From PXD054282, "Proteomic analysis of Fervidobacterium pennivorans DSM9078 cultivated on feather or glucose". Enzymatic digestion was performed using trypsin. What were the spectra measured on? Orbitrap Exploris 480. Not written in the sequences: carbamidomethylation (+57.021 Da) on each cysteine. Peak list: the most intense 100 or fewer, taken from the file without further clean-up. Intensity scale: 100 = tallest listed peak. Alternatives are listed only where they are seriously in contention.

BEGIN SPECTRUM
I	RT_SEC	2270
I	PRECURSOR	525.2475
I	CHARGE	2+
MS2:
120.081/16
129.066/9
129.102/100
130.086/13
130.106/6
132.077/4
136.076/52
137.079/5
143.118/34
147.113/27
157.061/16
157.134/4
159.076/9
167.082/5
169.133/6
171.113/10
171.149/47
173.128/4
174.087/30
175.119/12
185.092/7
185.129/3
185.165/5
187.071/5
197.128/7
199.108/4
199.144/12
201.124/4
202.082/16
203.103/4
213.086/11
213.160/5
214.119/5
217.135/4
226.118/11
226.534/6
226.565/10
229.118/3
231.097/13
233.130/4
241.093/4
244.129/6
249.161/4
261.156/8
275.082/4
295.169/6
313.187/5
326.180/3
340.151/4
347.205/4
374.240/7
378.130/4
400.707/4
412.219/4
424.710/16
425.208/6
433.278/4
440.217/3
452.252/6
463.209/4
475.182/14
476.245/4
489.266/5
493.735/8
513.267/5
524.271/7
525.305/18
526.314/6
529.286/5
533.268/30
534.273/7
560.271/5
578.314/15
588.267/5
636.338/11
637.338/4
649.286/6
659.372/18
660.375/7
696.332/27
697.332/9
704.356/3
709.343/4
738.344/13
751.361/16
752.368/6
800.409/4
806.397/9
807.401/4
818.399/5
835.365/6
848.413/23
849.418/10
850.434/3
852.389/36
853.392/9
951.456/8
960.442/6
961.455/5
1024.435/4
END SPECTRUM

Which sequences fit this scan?
NSPDFDLNK (confidence 99%)

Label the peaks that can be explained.
immonium F (120.081), y1-H2O (129.102), y1-NH3 (130.086), y1-H2O+i (130.106), y1 (147.113), a2 (174.087), b2 (202.082), y2-NH3 (244.129), y2 (261.156), y3 (374.240), internal DFD (378.130), y7²⁺ (424.710), y7²⁺+i (425.208), internal PDFD (475.182), y4 (489.266), internal PDFDL (588.267), y5 (636.338), y5+i (637.338), y6 (751.361), y6+i (752.368), y7 (848.413), y7+i (849.418)

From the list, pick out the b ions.
b2.

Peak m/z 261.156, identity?
For m/z 261.156, the assignment is y2: the last 2 residues (NK), charge 1+.